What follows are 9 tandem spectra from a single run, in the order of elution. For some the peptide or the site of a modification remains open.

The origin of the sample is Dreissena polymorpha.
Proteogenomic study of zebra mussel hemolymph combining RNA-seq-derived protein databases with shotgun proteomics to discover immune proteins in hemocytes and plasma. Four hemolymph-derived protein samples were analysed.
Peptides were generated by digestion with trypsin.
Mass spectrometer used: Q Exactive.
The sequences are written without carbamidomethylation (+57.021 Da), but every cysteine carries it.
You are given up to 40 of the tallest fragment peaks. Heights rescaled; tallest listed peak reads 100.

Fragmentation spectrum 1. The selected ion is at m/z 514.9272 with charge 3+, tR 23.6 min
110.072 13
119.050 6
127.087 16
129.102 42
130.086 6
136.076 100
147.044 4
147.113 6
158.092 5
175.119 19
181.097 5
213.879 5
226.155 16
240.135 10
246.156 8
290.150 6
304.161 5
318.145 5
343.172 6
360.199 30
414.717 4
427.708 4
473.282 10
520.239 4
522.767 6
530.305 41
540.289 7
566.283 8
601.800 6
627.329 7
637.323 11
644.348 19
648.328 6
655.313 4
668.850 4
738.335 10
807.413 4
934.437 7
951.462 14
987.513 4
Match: (carb)-YKEKGSYNGLNAR
Match confidence: 0.55
Also possible: YK(carb)EKGSYNGLNAR - 0.30
The peaks do not settle the modification site.
Ions assigned (first sequence): 136.076 (Imm-Y), 158.092 (y1-NH3), 175.119 (y1), 246.156 (y2), 318.145 (b2-NH3), 343.172 (y3-NH3), 360.199 (y3), 473.282 (y4), 530.305 (y5), 540.289 (y10^2), 644.348 (y6), 668.850 (y12^2), 807.413 (y7), 934.437 (y9-NH3), 951.462 (y9)

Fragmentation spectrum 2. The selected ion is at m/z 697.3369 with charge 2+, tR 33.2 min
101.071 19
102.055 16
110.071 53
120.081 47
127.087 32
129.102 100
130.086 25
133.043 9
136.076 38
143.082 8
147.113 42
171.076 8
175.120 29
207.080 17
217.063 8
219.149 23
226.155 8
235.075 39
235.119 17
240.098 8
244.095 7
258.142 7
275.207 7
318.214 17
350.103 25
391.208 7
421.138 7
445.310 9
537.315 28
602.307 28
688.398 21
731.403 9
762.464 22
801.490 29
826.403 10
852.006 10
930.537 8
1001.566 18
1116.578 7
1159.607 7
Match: none found

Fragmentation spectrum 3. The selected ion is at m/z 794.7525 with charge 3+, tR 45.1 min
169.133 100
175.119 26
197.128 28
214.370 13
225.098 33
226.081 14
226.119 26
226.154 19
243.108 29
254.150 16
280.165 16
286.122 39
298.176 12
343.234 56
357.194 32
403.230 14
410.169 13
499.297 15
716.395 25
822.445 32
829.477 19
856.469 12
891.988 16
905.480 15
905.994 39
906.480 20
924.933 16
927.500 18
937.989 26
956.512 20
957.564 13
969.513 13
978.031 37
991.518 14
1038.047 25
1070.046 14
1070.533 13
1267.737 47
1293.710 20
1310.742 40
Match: unknown

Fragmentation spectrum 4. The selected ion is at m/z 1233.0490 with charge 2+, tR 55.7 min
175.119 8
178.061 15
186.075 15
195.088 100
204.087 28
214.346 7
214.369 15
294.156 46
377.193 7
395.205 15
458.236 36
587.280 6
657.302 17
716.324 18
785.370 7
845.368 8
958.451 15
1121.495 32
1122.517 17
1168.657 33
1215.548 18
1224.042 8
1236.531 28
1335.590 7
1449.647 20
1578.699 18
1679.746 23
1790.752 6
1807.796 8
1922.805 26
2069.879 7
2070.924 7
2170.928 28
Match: GHVTFDQTENVDYLEEEGPER as its M+1 isotope
Match confidence: 0.99
Ions assigned: 175.119 (y1), 195.088 (b2), 294.156 (b3), 377.193 (b4-H2O), 395.205 (b4), 458.236 (y4), 587.280 (y5), 657.302 (b6), 716.324 (y6), 785.370 (b7), 845.368 (y7), 958.451 (y8), 1121.495 (y9), 1224.042 (p-NH3^2), 1236.531 (y10), 1335.590 (y11), 1449.647 (y12), 1578.699 (y13), 1679.746 (y14), 1790.752 (y15-NH3), 1807.796 (y15), 1922.805 (y16), 2069.879 (y17), 2170.928 (y18)

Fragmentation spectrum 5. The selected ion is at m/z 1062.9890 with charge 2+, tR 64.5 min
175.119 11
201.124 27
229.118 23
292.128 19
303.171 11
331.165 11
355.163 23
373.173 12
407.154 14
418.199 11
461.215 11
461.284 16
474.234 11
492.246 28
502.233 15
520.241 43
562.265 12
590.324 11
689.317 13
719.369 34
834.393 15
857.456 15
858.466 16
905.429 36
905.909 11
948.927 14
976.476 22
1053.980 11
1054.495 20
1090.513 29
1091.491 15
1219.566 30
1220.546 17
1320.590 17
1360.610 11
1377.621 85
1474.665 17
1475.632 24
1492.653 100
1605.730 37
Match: unassigned

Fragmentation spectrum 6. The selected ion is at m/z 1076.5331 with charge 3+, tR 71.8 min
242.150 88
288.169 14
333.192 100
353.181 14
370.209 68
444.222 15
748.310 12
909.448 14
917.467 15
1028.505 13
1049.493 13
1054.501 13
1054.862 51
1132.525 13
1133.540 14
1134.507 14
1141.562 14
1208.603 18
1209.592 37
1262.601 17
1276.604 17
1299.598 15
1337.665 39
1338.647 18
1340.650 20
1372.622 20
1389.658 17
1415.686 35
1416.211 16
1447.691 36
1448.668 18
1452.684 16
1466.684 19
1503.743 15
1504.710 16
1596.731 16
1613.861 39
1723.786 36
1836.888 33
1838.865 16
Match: LQQLFNHTM(ox)FILEQEEYQREGIEWK as its M+2 isotope
Match confidence: 0.80
Also possible: LQQLFN(deam)HTM(ox)FILEQEEYQREGIEWK as its M+1 isotope - 0.05
A deamidated peptide is hard to tell from a heavier isotope of the unmodified one.
Ions assigned (first sequence): 242.150 (b2), 333.192 (y2), 353.181 (b3-NH3), 370.209 (b3), 444.222 (y3-H2O), 917.467 (y7), 1028.505 (y8-NH3), 1208.603 (y9), 1276.604 (b10), 1337.665 (y10), 1448.668 (y11-H2O), 1466.684 (y11), 1723.786 (y13), 1836.888 (y14)

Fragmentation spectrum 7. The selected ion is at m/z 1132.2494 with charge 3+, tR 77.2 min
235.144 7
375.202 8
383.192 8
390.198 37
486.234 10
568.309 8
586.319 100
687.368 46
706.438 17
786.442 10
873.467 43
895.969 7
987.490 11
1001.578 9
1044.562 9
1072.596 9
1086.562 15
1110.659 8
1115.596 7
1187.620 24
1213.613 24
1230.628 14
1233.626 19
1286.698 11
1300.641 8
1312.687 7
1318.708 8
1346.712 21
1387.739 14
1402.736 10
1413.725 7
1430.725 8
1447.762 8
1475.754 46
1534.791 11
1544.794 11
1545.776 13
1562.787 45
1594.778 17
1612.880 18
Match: none found

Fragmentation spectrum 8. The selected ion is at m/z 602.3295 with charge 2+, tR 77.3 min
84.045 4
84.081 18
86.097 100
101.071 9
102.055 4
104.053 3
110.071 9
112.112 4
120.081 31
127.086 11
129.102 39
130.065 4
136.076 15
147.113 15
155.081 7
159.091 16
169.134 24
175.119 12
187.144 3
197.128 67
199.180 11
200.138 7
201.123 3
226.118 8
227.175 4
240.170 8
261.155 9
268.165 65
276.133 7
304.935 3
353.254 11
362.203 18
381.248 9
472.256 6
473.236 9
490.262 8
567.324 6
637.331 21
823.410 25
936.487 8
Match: (+26)-LGAIWFQTNK
Match confidence: 0.90
Ions assigned: 84.045 (Imm-Q-NH3), 84.081 (Imm-K-NH3), 86.097 (Imm-L/I), 101.071 (Imm-Q), 112.112 (a1), 120.081 (Imm-F), 129.102 (y1-H2O), 147.113 (y1), 159.091 (Imm-W), 169.134 (a2), 197.128 (b2), 240.170 (a3), 261.155 (y2), 268.165 (b3), 276.133 (internal FQ), 353.254 (a4), 362.203 (y3), 381.248 (b4), 472.256 (y4-H2O), 473.236 (y4-NH3), 490.262 (y4), 567.324 (b5), 637.331 (y5), 823.410 (y6), 936.487 (y7)

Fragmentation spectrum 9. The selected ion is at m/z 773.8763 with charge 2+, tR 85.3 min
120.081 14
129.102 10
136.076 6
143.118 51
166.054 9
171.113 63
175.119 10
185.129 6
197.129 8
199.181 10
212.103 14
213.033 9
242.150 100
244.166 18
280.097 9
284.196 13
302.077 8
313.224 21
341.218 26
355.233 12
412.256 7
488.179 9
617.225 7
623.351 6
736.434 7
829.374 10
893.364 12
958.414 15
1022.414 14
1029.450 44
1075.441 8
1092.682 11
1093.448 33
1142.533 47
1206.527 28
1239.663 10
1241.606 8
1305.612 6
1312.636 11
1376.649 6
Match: AVAVIAEYLESVNM(ox) with a sodium ion in place of a proton (+21.982 Da) (unlocalised)
Match confidence: 0.90
Ions assigned: 136.076 (Imm-Y), 143.118 (a2), 166.054 (y1), 171.113 (b2), 185.129 (internal IA), 242.150 (b3), 280.097 (y2), 284.196 (internal AVI), 313.224 (a4), 341.218 (b4), 355.233 (internal AVIA), 617.225 (y5), 829.374 (y7-CH4SO), 893.364 (y7), 958.414 (y8-CH4SO), 1022.414 (y8), 1029.450 (y9-CH4SO), 1075.441 (y9-H2O), 1093.448 (y9), 1142.533 (y10-CH4SO), 1206.527 (y10), 1241.606 (y11-CH4SO), 1305.612 (y11), 1312.636 (y12-CH4SO), 1376.649 (y12)